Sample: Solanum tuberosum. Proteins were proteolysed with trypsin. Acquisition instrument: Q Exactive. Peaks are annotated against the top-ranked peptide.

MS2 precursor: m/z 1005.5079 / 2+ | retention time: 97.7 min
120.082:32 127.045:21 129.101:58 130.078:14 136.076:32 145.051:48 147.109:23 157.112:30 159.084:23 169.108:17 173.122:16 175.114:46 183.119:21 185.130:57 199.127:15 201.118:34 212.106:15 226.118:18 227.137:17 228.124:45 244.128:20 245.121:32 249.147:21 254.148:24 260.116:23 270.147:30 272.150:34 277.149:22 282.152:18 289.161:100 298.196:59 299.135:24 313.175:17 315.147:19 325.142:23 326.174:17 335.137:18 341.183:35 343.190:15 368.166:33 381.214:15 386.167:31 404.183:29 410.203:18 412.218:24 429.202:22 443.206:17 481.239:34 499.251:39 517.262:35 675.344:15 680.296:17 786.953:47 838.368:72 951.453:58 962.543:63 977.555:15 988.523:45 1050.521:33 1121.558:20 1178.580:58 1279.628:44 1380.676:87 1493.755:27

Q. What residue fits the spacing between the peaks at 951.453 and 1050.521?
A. The gap is 99.068, which matches valine (V), residue mass 99.068.

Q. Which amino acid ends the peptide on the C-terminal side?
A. The residue is arginine (R).

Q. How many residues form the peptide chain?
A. It has 20 residues.

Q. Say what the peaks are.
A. [(289.161, "y2"), (1380.676, "y13"), (838.368, "y7"), (1178.580, "y11"), (951.453, "y8"), (1279.628, "y12"), (499.251, "b6-18"), (341.183, "b4-18"), (517.262, "b6"), (1050.521, "y9"), (120.082, "imm F"), (270.147, "b3-18"), (1493.755, "y14"), (1121.558, "y10"), (680.296, "y5")]

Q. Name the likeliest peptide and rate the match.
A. LSSASAITTGAVLGTFEDNR (prob. 99%)

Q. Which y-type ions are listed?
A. y2, y5, y7, y8, y9, y10, y11, y12, y13 and y14.

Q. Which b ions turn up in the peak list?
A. b6.

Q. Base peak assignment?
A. Peak m/z 289.161 -> y2: the last 2 residues (NR), charge 1+.